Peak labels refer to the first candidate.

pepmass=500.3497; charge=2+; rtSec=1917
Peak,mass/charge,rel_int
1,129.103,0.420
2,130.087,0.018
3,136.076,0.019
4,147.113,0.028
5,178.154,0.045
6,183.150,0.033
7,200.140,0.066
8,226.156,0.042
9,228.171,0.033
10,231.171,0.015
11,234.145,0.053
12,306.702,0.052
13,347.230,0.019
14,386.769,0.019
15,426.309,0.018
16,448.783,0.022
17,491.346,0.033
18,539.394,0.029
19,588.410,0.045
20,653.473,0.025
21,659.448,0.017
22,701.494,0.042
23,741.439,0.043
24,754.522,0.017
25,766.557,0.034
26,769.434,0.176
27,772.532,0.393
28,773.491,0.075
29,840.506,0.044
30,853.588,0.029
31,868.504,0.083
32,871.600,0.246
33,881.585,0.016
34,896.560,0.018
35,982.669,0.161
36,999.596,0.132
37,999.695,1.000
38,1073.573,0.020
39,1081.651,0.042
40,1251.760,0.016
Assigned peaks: 147.113 y1+, 234.145 y2+, 347.230 y3+, 588.410 y5+, 701.494 y6+, 772.532 y7+, 386.769 y7++, 871.600 y8+, 228.171 b2+, 653.473 b6+, 766.557 b7+, 853.588 b8+, 129.103 y1-H2O+, 130.087 y1-NH3+, 754.522 y7-H2O+, 491.346 precursor-H2O++, 999.695 precursor+, 426.309 internal-AIKI
Hits:
1. KVAIKIISK: 0.99
Calculated monoisotopic mass: 998.6852 Da
Error: -0.4 ppm
Explained intensity: 68%
Backbone bonds with an ion: 7 of 8
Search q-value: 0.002
Protein: Serine/threonine-protein kinase Chk2 (CHEK2, O96017)
Protein positions: 245-253

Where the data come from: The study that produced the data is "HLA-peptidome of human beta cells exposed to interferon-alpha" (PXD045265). The sample comes from Homo sapiens. Sample conditions: strain: ECN90 beta-cell line; material: pancreatic beta cells; treatment: interferon-alpha; fraction: even HPLC fractions pool. Digestion protocol: none (no protease). Acquisition was done on Q Exactive HF.